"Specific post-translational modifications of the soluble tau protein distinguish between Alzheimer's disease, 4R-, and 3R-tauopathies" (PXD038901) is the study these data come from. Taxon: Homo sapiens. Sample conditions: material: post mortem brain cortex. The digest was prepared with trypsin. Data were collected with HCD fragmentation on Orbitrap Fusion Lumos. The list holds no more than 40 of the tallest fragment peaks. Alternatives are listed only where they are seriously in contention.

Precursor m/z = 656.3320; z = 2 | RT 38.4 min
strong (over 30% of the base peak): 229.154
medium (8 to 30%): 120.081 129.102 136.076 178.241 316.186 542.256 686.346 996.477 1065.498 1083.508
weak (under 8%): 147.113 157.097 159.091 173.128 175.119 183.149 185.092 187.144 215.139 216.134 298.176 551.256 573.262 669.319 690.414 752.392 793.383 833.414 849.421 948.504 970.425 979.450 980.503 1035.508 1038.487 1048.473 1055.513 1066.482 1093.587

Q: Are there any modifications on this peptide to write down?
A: The answer is no.

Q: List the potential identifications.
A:
1. SKENNIFYSPI - 95%

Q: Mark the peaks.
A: y2 = 229.154; y3 = 316.186; b2 = 216.134; b5 = 573.262; b6 = 686.346; b7 = 833.414; b8 = 996.477; b9 = 1083.508; b9 2+ = 542.256; y3-H2O = 298.176; b6-NH3 = 669.319; b8-NH3 = 979.450; b9-H2O = 1065.498; b9-NH3 = 1066.482; a9 = 1055.513; internal-SP-CO = 157.097; internal-SP = 185.092; F immonium = 120.081; Y immonium = 136.076

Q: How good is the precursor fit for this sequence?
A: The mass error is -0.9 ppm, as the calculated m/z is 656.3326.

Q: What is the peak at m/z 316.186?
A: The peak at m/z 316.186 is assigned to y3, which represents the last 3 residues (SPI), charge 1+.

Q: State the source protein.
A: Serpin B3 (SERPINB3, P29508), residues 22 to 32; number of other genes with the same peptide: 1.

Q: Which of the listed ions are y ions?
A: y2 and y3.